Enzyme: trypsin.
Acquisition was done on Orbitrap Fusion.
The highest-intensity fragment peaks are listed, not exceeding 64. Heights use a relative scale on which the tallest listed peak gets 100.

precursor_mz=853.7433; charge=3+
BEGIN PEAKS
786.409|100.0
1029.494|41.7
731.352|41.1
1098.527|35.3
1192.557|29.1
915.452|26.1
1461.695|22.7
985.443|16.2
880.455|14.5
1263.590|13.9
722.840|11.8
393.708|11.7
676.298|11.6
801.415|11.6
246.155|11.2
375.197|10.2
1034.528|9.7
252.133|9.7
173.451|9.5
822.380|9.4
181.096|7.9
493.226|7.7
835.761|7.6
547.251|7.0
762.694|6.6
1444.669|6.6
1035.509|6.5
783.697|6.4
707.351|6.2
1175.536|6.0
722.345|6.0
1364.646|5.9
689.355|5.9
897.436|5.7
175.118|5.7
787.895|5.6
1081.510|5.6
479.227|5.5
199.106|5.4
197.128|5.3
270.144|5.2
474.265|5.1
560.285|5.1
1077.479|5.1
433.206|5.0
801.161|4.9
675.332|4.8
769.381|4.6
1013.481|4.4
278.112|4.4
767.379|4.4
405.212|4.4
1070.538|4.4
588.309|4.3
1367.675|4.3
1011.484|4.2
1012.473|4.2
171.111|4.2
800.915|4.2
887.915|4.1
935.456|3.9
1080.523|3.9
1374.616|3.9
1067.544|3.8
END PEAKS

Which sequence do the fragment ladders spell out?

Since the precursor at m/z 853.7433 has charge 3+, its neutral mass is 2558.208 Da.

In the y series, reading runs from the C-terminus and begins at water plus a proton (19.018):
y1 175.118: +156.100 = R
y2 246.155: +71.037 = A
y3 375.197: +129.042 = E
y4 474.265: +99.068 = V
y5 588.309: +114.044 = N
y6 689.355: +101.046 = T
y7 786.409: +97.054 = P
y8 915.452: +129.043 = E
y9 1029.494: +114.042 = N
y10 1192.557: +163.063 = Y
y11 1263.590: +71.033 = A
y12 1364.646: +101.056 = T
y13 1461.695: +97.049 = P
From the final y ion to the whole peptide (MH+): 1097.52 = an unread stretch

b series, read from the N-terminus, starting from a proton (1.007):
b 560.285: +559.278 = an unread stretch
b 707.351: +147.066 = F
b 822.380: +115.029 = D
b 985.443: +163.063 = Y
b 1098.527: +113.084 = L/I
b 1367.675: +269.148 = an unread stretch

The steps fix [559.278]FDYLPTAYNEPTNVEAR, where a mass stands for residues that they leave open. Mass does not tell L from I, so L stands for either.

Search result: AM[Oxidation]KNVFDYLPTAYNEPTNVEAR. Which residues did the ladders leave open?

AM[Oxidation]KNV weighs 559.279, for the gap of 559.278.
The whole peptide comes to 2558.211 Da, against 2558.208 measured.

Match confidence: 0.99
Fragment annotation:
ion	m/z
internal PT-28	171.111
y1	175.118
internal PT-18	181.096
internal PT	199.106
y2	246.155
internal PTA-18	252.133
internal PTA	270.144
internal YN	278.112
y3	375.197
y7^2	393.708
internal PTAY	433.206
y4	474.265
b8^2	493.226
internal PTAYN	547.251
b5	560.285
y5	588.309
b12-18^2	675.332
y6	689.355
b6	707.351
y13-18^2	722.345
y13-17^2	722.840
y13^2	731.352
y7-17	769.381
y7	786.409
y14^2	787.895
b7	822.380
y8-18	897.436
y8	915.452
b8	985.443
y9-18	1011.484
y9-17	1012.473
y9-17+i	1013.481
y9	1029.494
b9-64	1034.528
a9	1070.538
b9-18	1080.523
b9-17	1081.510
b9	1098.527
y10-17	1175.536
y10	1192.557
y11	1263.590
y12	1364.646
b12	1367.675
y13-17	1444.669
y13	1461.695